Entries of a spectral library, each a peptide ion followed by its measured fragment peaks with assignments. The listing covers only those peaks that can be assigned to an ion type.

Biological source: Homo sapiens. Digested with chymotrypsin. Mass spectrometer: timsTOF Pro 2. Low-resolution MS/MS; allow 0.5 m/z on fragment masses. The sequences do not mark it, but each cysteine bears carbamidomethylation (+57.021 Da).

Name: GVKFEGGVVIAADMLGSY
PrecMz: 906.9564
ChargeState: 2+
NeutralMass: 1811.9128
mz: [269.15,421.24,439.25,618.34,647.31,685.36,687.88,756.34,774.43,775.45,816.43,827.37,828.93,873.49,898.45,940.44,986.56,987.56]
h: [355,219,460,290,171,281,364,355,802,169,427,1000,252,695,398,214,900,241]
ann: ["y2","y4-H2O","y4","b6","a7","y6","b14++","y7","b8","b8 isotope","b17++","y8","y16++","b9","parent-H2O++","y9","b10","b10 isotope"]
Certainty: 0.99

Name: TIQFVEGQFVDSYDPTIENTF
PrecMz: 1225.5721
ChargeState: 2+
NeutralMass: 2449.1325
mz: [267.16,343.23,490.29,492.23,510.25,589.36,623.32,718.39,821.42,903.46,936.42,1050.52,1149.57,1186.51,1217.03]
h: [276,216,443,339,518,419,245,583,719,521,440,208,1000,242,614]
ann: ["y2","b3","b4","y4-H2O","y4","b5","y5","b6","y7","b8","y8","b9","b10","y10","parent-H2O++"]
Certainty: 0.99